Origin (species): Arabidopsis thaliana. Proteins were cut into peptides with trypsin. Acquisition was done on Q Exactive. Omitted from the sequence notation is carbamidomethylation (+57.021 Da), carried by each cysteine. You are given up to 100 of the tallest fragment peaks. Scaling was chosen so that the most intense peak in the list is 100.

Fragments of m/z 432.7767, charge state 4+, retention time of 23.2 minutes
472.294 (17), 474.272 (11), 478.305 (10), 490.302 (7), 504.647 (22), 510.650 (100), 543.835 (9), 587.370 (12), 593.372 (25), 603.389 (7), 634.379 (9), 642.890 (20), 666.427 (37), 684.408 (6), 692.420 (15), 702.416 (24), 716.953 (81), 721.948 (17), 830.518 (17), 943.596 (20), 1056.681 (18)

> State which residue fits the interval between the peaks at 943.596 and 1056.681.
Gap 113.085: leucine or isoleucine (L/I), residue mass 113.084.

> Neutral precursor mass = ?
M = (m/z − 1.00728) × 4 = 1727.078 Da.

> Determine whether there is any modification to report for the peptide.
No, none to report.

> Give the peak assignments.
mz,ion
702.416,y6
830.518,y7
943.596,y8
472.294,y8(2+)
1056.681,y9
666.427,y11(2+)
716.953,y12(2+)
478.305,y12(3+)
510.650,y13(3+)
692.420,b12(2+)
684.408,y6-H2O
474.272,int. PTFK
490.302,int. TFKI

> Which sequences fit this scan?
VVPTFKILKDNKVVK 99%

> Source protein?
Thioredoxin F1, chloroplastic (At3g02730, Q9XFH8), residues 141 to 155 (other genes whose proteins hold it: 3).

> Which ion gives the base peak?
What appears at m/z 510.650 is y13(3+), namely the last 13 residues (PTFKILKDNKVVK), charge 3+.